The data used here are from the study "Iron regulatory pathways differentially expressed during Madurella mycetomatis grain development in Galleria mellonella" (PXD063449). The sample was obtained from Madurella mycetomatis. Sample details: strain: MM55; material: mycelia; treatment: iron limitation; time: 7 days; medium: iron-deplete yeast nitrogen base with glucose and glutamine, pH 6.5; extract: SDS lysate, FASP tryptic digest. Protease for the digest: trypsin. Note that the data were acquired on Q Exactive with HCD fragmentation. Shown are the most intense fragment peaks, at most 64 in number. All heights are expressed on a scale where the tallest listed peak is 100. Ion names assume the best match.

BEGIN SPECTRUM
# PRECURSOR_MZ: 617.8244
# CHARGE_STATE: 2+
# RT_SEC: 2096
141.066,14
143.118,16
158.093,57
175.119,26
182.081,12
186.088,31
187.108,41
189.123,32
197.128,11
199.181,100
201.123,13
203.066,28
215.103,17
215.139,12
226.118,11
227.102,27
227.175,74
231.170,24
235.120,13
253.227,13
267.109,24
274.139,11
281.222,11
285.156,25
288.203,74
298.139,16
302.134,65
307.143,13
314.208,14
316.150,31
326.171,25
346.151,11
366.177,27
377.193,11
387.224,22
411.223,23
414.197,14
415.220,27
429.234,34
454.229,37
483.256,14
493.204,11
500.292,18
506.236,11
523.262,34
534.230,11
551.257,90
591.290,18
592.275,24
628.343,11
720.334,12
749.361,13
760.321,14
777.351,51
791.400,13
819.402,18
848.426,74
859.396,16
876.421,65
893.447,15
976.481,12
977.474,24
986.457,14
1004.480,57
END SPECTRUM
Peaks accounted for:
mz,ion
231.170,y2 +IV
186.088,b2 +NA
285.156,b3 +V
414.197,b4 +E
551.257,b5 +H
777.351,b7 +PE
876.421,b8 +V
1004.480,b9 +Q
534.230,b5-NH3
760.321,b7-NH3
859.396,b8-NH3
158.093,a2
523.262,a5
749.361,a7
848.426,a8
976.481,a9
326.171,int PEV
366.177,int VEH
454.229,int PEVQ
493.204,int EHPE
Best hit: NAVEHPEVQIV
Probability correct: 0.99
Modifications: none; Theoretical neutral mass: 1233.6354 Da; Intensity explained: 40%; Cleavages seen: 7 of 10; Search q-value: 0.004; From protein: Glyceraldehyde-3-phosphate dehydrogenase (MMYC01_202119, G0Z838); Residues: 20-30; Cleavage: one end was not made by the enzyme; Stretches of unproven order: N1-A2, P6-E7, I10-V11